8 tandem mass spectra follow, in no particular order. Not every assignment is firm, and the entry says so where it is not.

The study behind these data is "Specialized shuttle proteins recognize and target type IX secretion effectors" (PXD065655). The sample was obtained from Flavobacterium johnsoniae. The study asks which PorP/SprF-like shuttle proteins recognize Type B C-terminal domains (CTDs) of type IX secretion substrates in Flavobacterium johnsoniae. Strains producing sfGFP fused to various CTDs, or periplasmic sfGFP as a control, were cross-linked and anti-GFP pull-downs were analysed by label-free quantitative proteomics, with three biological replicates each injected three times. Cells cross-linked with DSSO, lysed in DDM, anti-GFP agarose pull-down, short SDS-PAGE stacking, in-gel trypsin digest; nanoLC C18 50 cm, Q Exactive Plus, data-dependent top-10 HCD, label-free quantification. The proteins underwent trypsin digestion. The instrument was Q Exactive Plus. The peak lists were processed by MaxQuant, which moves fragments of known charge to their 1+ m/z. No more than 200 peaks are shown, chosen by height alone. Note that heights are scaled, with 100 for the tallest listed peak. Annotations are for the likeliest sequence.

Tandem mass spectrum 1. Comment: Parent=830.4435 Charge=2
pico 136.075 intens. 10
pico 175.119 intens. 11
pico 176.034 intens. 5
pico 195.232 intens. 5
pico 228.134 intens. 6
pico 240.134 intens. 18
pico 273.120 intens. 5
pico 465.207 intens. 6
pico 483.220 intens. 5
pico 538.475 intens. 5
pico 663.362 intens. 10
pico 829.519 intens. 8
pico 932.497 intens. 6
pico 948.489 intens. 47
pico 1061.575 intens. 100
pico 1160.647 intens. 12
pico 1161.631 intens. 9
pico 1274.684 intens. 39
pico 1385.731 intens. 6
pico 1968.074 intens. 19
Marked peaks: y1 at 175.12; y5 at 663.36; y7 at 948.49; y8 at 1061.58; y9 at 1160.65; y10 at 1274.68; b3-H2O at 240.13; b5-NH3 at 483.22; VQ internal at 228.13
First choice: GTVQNVLD[+57.0215]LNQFVR (prob. 40%)

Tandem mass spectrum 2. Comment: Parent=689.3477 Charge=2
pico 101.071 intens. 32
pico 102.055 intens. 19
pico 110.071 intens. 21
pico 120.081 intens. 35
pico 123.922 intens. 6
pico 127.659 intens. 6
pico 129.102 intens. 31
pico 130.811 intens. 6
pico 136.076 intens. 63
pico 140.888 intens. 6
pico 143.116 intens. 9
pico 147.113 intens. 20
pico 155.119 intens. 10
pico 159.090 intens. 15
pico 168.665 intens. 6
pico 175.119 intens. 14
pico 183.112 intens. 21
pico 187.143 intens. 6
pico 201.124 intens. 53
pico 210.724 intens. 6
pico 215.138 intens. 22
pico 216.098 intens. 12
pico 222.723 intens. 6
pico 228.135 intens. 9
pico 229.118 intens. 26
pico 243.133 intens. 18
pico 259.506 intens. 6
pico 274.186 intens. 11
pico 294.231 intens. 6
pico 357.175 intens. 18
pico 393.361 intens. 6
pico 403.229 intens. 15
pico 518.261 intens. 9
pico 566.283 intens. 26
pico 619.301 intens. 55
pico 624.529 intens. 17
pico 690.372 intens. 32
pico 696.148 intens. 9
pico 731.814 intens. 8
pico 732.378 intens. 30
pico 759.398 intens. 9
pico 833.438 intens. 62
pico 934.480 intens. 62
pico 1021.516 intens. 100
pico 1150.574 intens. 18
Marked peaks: y1 at 175.12; y2 at 274.19; y3 at 403.23; y4 at 518.26; y5 at 619.30; y6 at 732.38; y7 at 833.44; y8 at 934.48; y9 at 1021.52; b2 at 229.12; b3 at 357.18; b7 at 759.40; y10-H2O^2 at 566.28; a2 at 201.12; TI-CO internal at 187.14; TI internal at 215.14; QS internal at 216.10; immonium Q at 101.07; immonium E at 102.06
First choice: N[+0.9840]LQSTTITDEVR (prob. 80%); NLQ[+0.9840]STTITDEVR (prob. 20%)

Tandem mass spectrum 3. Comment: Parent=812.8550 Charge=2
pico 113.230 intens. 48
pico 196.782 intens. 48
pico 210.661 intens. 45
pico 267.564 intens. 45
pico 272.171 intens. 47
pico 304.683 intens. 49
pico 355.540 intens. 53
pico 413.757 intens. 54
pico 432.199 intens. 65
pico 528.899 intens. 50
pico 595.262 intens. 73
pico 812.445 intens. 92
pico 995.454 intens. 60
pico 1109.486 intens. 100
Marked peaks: y2 at 272.17; y3 at 432.20; y4 at 595.26; y8 at 995.45
First choice: GAGSNENGTEIYC[+57.0215]PR (prob. 90%)

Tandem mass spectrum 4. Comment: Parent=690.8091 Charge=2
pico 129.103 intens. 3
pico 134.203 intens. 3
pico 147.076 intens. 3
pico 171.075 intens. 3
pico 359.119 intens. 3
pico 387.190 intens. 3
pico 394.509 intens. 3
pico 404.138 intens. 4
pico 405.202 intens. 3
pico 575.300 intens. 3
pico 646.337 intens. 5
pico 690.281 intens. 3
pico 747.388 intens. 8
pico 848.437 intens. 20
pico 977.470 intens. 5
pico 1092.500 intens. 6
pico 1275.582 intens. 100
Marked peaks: y3 at 405.20; y5 at 575.30; y6 at 646.34; y7 at 747.39; y8 at 848.44; y9 at 977.47; y10 at 1092.50; b4 at 404.14; y1-H2O at 129.10; y3-H2O at 387.19; y12-H2O at 1275.58; a2 at 147.08; NDE internal at 359.12
First choice: SSNDETTAGIEEK (prob. 99%)

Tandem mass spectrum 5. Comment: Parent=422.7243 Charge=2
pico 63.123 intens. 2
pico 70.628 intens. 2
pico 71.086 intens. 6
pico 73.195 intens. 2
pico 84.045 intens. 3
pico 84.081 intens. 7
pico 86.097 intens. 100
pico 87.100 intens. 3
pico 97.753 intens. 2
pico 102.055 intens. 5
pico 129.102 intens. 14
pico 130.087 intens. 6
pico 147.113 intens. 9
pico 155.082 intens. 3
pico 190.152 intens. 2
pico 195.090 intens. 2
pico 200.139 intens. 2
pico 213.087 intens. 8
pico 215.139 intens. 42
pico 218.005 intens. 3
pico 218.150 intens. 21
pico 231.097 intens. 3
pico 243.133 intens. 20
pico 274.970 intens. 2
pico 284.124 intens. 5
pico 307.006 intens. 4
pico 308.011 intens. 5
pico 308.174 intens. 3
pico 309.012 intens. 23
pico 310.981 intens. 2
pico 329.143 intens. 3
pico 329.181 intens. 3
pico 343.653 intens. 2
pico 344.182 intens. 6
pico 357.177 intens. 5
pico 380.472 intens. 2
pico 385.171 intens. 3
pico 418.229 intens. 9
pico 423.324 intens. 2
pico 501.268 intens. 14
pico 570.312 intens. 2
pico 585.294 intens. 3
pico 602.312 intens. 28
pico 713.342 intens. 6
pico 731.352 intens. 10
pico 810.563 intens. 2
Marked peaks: y1 at 147.11; y4 at 501.27; y5 at 602.31; y6 at 731.35; b2 at 243.13; b3 at 344.18; y1-H2O at 129.10; y1-NH3 at 130.09; y5-NH3 at 585.29; y6-H2O at 713.34; y6-H2O^2 at 357.18; a2 at 215.14; T[+27.9949]T-H2O internal at 213.09; T[+27.9949]T internal at 231.10; immonium E-H2O at 84.05; immonium K-NH3 at 84.08; immonium L/I at 86.10; immonium E at 102.06; immonium L/I M+1 at 87.10
First choice: IT[+27.9949]TPEQK (prob. 90%)

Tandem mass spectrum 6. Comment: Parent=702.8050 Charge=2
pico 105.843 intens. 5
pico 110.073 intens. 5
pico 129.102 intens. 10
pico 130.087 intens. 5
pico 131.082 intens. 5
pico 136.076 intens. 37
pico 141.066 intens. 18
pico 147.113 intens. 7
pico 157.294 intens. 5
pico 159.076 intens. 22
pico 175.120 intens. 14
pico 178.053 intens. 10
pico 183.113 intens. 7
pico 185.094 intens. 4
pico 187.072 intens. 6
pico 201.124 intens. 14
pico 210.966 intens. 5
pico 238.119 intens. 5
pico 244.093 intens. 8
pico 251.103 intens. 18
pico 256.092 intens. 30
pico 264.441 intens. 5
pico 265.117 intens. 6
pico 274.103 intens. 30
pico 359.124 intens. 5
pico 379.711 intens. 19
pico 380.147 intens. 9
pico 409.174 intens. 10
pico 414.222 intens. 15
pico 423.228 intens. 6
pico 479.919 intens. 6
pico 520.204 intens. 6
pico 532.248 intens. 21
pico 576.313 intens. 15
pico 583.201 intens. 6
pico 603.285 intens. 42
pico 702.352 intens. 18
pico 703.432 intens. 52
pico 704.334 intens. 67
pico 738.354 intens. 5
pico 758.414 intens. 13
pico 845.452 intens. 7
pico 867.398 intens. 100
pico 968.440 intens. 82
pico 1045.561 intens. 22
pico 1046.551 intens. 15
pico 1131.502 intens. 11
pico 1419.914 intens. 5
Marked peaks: y1 at 175.12; y4 at 532.25; y5 at 603.29; y7 at 867.40; y8 at 968.44; y9 at 1131.50; b2 at 159.08; b3 at 274.10; b2-H2O at 141.07; b3-H2O at 256.09; b5-H2O at 520.20; a2 at 131.08; AD[+57.0215] internal at 244.09; YT internal at 265.12; TDY internal at 380.15; immonium Y at 136.08
First choice: GTDYTYTAD[+57.0215]GQR (prob. 70%)

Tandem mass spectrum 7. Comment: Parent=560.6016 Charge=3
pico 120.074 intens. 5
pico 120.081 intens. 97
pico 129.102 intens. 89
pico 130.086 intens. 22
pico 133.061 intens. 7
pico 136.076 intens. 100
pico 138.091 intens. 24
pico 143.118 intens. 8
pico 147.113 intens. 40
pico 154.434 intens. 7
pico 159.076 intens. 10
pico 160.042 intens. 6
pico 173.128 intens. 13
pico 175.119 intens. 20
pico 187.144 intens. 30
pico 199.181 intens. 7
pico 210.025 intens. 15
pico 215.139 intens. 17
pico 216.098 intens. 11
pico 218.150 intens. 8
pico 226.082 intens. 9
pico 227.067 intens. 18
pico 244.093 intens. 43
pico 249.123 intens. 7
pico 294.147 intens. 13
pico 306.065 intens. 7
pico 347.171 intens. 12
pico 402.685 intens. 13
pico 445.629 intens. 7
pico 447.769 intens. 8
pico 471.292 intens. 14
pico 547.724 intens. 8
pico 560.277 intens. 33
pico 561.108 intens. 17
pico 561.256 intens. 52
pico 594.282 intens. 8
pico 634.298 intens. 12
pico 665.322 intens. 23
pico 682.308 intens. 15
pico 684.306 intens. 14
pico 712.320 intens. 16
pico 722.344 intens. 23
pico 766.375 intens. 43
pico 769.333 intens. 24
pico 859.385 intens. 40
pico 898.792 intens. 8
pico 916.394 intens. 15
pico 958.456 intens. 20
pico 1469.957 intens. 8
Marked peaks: y1 at 147.11; y2 at 218.15; y5 at 682.31; y6 at 769.33; y7 at 916.39; b5 at 594.28; b6 at 665.32; y1-H2O at 129.10; y1-NH3 at 130.09; immonium F at 120.08; immonium Y at 136.08
First choice: SKYNTAVFSDE[+57.0215]YAK (prob. 40%); SKYNTAVFSD[+57.0215]EYAK (prob. 35%)

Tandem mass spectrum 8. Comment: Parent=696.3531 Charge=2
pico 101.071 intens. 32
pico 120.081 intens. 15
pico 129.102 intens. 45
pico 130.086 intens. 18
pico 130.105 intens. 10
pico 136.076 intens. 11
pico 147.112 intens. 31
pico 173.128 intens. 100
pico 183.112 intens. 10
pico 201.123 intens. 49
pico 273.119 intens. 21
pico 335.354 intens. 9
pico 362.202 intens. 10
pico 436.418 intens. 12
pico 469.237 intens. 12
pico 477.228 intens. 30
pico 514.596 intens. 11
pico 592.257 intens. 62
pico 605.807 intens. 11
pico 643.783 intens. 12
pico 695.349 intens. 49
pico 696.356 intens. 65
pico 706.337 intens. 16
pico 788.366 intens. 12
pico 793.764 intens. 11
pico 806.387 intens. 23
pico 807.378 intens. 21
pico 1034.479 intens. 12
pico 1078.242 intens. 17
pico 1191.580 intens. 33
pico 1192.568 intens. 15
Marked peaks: y1 at 147.11; y3 at 362.20; y4 at 477.23; y5 at 592.26; y7 at 806.39; y11 at 1191.58; b2 at 201.12; y1-H2O at 129.10; y1-NH3 at 130.09; b2-H2O at 183.11; a2 at 173.13; prec^2 at 696.36; SGQ internal at 273.12; immonium Q at 101.07; y1-H2O M+1 at 130.11
First choice: TVSGQLTIN[+0.9840]DSQK (prob. 99%)